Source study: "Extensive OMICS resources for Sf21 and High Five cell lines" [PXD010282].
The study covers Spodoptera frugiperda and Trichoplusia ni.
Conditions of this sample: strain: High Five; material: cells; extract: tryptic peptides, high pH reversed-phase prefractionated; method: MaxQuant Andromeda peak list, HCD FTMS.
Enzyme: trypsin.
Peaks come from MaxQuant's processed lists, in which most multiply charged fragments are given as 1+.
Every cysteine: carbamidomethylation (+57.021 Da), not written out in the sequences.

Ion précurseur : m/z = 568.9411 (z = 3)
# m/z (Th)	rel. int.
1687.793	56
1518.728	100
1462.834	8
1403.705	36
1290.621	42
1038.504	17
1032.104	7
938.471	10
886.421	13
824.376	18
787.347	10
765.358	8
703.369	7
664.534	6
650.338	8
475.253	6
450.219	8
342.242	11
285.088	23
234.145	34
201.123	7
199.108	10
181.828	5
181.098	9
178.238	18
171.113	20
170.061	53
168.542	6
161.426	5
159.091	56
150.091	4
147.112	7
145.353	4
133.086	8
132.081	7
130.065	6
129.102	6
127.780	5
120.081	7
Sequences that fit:
1. WDLGSFLVDSLSESK plus a sodium ion in place of a proton (+21.982 Da), site not determined - 0.90
Source protein: Flavin reductase (NADPH) (LOC113504959, A0A7E5WRL5)
Residues: 179-193
Observed mass: 1703.801 Da
Annotated peaks: [(120.081, "Imm-F"), (129.102, "y1-H2O"), (147.112, "y1"), (159.091, "Imm-W"), (171.113, "int LG"), (201.123, "int SL"), (234.145, "y2"), (450.219, "y4"), (650.338, "y6"), (787.347, "y7"), (886.421, "y8"), (1290.621, "y12"), (1403.705, "y13"), (1518.728, "y14")]